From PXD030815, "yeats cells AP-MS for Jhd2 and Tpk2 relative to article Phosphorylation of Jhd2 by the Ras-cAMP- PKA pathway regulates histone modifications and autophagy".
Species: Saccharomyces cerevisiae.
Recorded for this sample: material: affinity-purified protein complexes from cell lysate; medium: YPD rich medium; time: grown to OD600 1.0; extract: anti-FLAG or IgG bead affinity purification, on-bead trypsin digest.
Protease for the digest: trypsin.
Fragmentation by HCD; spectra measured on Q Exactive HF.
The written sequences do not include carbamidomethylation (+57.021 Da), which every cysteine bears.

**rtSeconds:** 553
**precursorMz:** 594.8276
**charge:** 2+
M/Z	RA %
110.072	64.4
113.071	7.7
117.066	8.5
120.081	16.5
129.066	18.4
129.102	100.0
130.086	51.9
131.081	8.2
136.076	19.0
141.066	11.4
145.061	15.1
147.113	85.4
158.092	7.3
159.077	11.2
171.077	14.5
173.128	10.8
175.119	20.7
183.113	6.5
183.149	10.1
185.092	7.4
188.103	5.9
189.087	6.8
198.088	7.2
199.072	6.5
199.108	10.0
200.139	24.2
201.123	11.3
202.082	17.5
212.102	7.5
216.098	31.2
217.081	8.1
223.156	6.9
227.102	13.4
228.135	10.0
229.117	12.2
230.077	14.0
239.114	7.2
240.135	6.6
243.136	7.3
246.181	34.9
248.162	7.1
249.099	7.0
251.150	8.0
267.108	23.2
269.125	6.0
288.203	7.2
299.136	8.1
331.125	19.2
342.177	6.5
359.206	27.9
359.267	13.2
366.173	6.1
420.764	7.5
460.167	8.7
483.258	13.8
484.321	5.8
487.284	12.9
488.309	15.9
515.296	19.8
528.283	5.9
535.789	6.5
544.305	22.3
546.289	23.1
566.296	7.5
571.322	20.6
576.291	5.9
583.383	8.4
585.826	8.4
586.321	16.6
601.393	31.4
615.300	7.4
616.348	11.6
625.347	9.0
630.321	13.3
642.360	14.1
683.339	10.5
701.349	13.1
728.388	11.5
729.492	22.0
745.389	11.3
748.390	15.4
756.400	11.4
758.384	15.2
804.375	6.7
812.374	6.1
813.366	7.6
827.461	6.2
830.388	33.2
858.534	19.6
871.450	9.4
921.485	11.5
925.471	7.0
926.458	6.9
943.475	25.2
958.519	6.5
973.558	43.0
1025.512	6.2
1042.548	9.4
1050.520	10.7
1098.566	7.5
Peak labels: 129.102 -> y1-H2O | 130.086 -> y1-NH3 | 147.113 -> y1 | 188.103 -> a2 | 198.088 -> b2-H2O | 199.072 -> b2-NH3 | 202.082 -> internal ND-CO | 216.098 -> b2 | 230.077 -> internal ND | 243.136 -> internal LE | 246.181 -> y2 | 331.125 -> b3 | 342.177 -> b6-H2O^2 | 359.267 -> y3 | 420.764 -> y7-H2O^2 | 460.167 -> b4 | 487.284 -> y8^2 | 488.309 -> y4 | 535.789 -> y9-NH3^2 | 544.305 -> y9^2 | 583.383 -> y5-H2O | 585.826 -> precursor-H2O^2 | 586.321 -> precursor-NH3^2 | 601.393 -> y5 | 683.339 -> b6-H2O | 701.349 -> b6 | 729.492 -> y6 | 812.374 -> b7-H2O | 813.366 -> b7-NH3 | 830.388 -> b7 | 858.534 -> y7 | 925.471 -> b8-H2O | 926.458 -> b8-NH3 | 943.475 -> b8 | 973.558 -> y8 | 1025.512 -> b9-NH3 | 1042.548 -> b9
Candidate sequences:
  TNDEKLEIVK (confidence 0.99)
Mods: none; Chemical formula: C51H89N13O19; Theoretical neutral mass: 1187.6398 Da; Backbone bonds with an ion: 9 of 9; Protein: Cysteine--tRNA ligase (YNL247W, P53852); Protein positions: 665-674; Species: Saccharomyces cerevisiae; Neutral mass: 1187.641 Da; Termini: one end was not made by the enzyme